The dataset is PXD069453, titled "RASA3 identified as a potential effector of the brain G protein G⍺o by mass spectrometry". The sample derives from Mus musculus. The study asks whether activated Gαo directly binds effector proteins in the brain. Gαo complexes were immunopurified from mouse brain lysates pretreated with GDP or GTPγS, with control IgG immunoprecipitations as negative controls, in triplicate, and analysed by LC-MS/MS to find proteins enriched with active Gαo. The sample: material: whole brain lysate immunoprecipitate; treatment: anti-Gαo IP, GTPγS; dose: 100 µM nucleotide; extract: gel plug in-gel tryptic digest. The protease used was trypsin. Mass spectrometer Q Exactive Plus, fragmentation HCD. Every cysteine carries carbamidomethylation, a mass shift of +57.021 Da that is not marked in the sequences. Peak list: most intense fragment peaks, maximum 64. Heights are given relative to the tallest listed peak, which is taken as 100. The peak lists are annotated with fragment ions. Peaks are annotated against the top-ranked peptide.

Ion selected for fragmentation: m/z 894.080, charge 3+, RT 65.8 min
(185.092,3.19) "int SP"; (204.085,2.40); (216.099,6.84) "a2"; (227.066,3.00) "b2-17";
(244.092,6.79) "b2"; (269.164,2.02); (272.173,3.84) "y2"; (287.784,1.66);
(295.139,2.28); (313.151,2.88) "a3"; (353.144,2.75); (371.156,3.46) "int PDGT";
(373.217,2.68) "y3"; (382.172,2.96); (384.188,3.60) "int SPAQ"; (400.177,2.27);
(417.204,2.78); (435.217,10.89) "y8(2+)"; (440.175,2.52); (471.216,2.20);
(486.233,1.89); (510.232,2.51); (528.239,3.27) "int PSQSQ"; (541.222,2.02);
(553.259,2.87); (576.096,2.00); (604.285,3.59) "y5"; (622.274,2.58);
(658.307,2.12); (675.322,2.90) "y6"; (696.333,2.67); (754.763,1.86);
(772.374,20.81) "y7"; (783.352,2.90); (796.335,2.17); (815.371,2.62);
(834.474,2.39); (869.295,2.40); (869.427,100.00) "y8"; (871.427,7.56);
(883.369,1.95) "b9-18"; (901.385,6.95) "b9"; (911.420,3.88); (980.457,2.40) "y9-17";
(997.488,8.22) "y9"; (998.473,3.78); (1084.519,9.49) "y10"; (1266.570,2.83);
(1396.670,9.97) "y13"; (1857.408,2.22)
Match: DQPDGTSLSPAQSPSQSQPPAACTPR (prob. 90%)
Mods: only the fixed ones
Molecular formula: C109H174N34O43S
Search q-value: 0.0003